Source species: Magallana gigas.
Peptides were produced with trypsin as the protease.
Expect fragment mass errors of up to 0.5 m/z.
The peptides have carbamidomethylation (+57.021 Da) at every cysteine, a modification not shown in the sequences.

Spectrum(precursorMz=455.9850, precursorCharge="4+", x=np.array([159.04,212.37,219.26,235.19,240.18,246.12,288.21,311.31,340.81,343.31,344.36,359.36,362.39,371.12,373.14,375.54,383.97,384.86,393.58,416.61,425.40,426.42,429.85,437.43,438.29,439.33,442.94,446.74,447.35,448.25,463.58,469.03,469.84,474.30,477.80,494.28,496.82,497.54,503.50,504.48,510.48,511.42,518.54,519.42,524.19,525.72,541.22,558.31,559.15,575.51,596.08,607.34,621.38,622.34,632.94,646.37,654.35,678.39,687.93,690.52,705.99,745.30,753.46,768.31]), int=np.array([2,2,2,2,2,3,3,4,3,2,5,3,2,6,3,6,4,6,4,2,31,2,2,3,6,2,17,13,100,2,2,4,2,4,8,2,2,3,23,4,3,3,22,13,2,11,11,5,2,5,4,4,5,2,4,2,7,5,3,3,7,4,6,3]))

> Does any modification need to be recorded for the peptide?
No reportable modification.

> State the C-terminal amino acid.
Lysine, i.e. K.

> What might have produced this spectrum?
EAIKDDNWVKNDFVK (99%)

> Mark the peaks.
425.40: y7++ | 503.50: y12+++ | 518.54: y8++ | 541.22: y13+++ | 477.80: b8-H2O++ | 246.12: y2 | 159.04: immonium W

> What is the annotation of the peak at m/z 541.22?
At m/z 541.22: y13+++, corresponding to the last 13 residues (IKDDNWVKNDFVK), charge 3+.

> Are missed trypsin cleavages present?
Count: 2. Location: after K4 and K10.

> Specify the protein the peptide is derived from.
Malate dehydrogenase (CGI_10015642, K1PU26), residues 209 to 223.